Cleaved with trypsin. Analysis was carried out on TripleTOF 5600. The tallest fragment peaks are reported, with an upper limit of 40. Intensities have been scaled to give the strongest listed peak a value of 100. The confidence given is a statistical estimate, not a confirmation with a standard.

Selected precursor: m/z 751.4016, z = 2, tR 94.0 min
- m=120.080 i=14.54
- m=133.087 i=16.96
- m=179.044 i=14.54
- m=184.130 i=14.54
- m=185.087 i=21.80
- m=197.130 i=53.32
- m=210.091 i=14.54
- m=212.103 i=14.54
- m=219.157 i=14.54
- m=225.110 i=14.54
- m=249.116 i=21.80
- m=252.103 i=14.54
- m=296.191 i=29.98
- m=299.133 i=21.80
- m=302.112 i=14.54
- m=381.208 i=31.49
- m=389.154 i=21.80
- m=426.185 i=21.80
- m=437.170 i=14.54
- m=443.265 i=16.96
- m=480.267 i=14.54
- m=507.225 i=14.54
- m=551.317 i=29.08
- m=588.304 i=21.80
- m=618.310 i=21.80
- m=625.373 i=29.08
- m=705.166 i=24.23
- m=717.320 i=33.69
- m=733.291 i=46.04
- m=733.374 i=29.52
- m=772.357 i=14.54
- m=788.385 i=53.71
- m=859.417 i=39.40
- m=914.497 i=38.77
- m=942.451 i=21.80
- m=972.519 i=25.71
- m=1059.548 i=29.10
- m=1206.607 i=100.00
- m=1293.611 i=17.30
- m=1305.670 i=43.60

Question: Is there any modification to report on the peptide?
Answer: No.

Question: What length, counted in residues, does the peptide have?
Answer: Residues: 15.

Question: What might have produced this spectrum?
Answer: PVVFSLAAEGEAGVR [99%]

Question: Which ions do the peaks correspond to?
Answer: y12+ 1206.607 | y8+ 788.385 | b2+ 197.130 | y13+ 1305.670 | y9+ 859.417 | b9+ 914.497 | y11+ 1059.548 | b6-H2O+ 625.373 | y10+ 972.519 | y6+ 588.304 | b4+ 443.265 | Imm-F 120.080

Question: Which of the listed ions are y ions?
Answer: y6, y8, y9, y10, y11, y12 and y13.

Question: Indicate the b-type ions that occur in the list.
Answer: b2, b4 and b9.

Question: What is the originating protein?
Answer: Glycolate oxidase 1 (GLO1, Q9LRR9), residues 310 to 324; the same sequence is also encoded elsewhere (other genes: 5).

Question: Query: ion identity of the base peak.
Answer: It is y12+ at m/z 1206.607: the last 12 residues (FSLAAEGEAGVR), charge 1+.